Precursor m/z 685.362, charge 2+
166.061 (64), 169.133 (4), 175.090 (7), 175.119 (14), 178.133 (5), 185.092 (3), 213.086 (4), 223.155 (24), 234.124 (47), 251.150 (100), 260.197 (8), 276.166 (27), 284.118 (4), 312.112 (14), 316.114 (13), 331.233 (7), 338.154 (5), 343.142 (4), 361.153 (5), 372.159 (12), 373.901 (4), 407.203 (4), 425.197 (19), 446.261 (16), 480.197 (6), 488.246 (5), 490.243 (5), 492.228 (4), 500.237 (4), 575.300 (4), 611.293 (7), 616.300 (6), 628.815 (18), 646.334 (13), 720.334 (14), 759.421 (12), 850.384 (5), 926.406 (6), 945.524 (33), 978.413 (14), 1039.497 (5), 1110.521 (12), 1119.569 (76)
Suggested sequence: IHC(pam)SVLAEDAIK (high)
Chemical formula: C59H100N16O19S
Intensity explained: 59%
Backbone bonds with an ion: 9 of 11
Precursor neutral mass: 1368.709 Da
Matched peaks:
260.197 → y2 +IK
331.233 → y3 +A
446.261 → y4 +D
575.300 → y5 +E
646.334 → y6 +A
759.421 → y7 +L
945.524 → y9 +SV
1119.569 → y10 +C(pam)
628.815 → y11(2+) +H
251.150 → b2 +IH
425.197 → b3 +C(pam)
611.293 → b5 +SV
1039.497 → b9
1110.521 → b10 +A
223.155 → a2
284.118 → internal-HC(pam)-CO
312.112 → internal-HC(pam)
316.114 → internal-AED
343.142 → internal-C(pam)SV-H2O
361.153 → internal-C(pam)SV

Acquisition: organism=Nitrospira marina Nb-295. Proteolytic enzyme: trypsin. The mass spectrometer used for acquisition was Q Exactive.